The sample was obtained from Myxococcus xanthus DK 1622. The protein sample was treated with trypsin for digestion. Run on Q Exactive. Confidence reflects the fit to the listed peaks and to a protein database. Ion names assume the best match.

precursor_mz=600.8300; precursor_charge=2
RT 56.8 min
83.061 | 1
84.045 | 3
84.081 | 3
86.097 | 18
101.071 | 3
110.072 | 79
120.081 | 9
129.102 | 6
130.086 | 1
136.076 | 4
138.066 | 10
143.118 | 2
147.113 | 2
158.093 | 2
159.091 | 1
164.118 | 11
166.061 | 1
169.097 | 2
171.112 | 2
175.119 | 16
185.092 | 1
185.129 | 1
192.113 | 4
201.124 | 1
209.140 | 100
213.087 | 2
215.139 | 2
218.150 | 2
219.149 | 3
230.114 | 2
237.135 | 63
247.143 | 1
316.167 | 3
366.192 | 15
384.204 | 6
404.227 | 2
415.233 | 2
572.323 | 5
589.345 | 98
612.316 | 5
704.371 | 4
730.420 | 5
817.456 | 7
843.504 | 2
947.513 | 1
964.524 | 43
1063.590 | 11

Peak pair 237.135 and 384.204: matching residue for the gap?
The difference is 147.069, which corresponds to phenylalanine (F), residue mass 147.068.

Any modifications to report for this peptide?
Nope.

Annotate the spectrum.
175.119 y1 +R; 589.345 y5; 704.371 y6 +D; 817.456 y7 +I; 964.524 y8 +F; 1063.590 y9 +V; 237.135 b2 +HV; 384.204 b3 +F; 612.316 b5 +ID; 158.093 y1-NH3; 404.227 y3-NH3; 572.323 y5-NH3; 366.192 b3-H2O; 209.140 a2; 169.097 int(PA); 185.092 int(DP-CO); 213.087 int(DP); 219.149 int(VF-CO); 247.143 int(VF); 316.167 int(PAF); 415.233 int(PAFV); 86.097 imm. L/I; 110.072 imm. H; 120.081 imm. F

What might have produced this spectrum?
HVFIDPAFVR
ID confidence: 99%